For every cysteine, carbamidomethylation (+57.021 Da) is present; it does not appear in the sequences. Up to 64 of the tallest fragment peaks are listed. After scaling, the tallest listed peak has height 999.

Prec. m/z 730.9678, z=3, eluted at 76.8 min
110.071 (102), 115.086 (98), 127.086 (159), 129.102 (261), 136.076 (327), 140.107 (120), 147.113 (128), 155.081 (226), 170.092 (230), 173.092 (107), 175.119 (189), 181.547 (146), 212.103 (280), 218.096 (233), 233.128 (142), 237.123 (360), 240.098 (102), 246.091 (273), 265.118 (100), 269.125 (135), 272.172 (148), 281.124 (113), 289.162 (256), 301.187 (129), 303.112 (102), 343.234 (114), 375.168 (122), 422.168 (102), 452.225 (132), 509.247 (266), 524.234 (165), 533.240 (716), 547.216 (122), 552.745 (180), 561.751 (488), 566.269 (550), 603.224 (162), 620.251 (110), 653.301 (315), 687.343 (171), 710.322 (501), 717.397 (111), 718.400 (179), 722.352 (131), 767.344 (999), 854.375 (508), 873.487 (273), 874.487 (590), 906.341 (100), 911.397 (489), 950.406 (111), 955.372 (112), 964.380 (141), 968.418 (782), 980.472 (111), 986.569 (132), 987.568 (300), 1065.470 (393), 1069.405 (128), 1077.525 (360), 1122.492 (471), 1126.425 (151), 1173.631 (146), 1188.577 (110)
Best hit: NMGGPYGGGN[Deamidated]YGPGGSGGSGGYGGR (highly likely, 90%)
Modified residues: deamidation on N10
Molecular formula: C90H127N29O34S
Precursor error: -0.2 ppm
Explained intensity: 65%
Backbone bonds with an ion: 17 of 24
From protein: Heterogeneous nuclear ribonucleoproteins A2/B1 (HNRNPA2B1, P22626)
Position in protein: 326-350
Stretches of unproven order: N1-M2, G4-Y6, G7-N10
Interpreted peaks:
127.086,internal-GP-CO
136.076,immonium Y
155.081,internal-GP
175.119,y1
212.103,internal-GGP
218.096,a2
246.091,b2
269.125,internal-GPGG
289.162,y3
303.112,b3
375.168,y9-H2O^2
452.225,y4
509.247,y5
524.234,y13-H2O^2
533.240,y13^2
547.216,internal-PYGGGN[Deamidated]
552.745,y14-H2O^2
561.751,y14^2
566.269,y6
603.224,b6-NH3
620.251,b6
653.301,y7
710.322,y8
767.344,y9
854.375,y10
906.341,b10
911.397,y11
950.406,y12-H2O
968.418,y12
1065.470,y13
1069.405,b11
1122.492,y14
1126.425,b12

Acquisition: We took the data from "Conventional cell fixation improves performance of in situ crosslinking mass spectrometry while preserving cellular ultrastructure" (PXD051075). Species listed for the study: Escherichia coli and Homo sapiens. Conditions of this sample: strain: A549; material: cells; treatment: no fixation; dose: 1 mM labeling reagent; time: 30 min labeling; medium: Ham's F-12K with 10% FBS. Proteolytic enzyme: trypsin. The measurements used Orbitrap Eclipse as the mass spectrometer and HCD for fragmentation.